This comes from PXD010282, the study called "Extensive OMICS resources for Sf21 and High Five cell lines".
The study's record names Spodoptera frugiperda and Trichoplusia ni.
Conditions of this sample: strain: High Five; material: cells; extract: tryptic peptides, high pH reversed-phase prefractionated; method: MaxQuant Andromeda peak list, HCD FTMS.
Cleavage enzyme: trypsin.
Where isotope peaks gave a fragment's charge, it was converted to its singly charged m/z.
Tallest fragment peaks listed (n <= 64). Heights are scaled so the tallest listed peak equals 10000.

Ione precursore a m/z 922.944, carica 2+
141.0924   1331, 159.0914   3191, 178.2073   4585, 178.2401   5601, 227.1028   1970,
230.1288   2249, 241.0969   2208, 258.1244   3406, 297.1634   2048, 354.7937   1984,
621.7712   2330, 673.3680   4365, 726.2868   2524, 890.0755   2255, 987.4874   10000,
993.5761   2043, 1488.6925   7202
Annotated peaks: W immonium = 159.0914, a2 = 230.1288, b2 = 258.1244, y5 = 673.3680, y8 = 987.4874, y13 = 1488.6925
Leading candidate: WAVGDDTIAENPDKWK (confidence 90%)
Monoisotopic mass: 1843.8741 Da | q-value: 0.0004 | Source protein: Maternal protein pumilio isoform X1 (LOC113492886, A0A7E5VDP0) | Position in protein: 63-78 | Observed mass: 1843.873 Da | Stretches of unproven order: W1-A2, G4-I8, A9-N11, P12-K16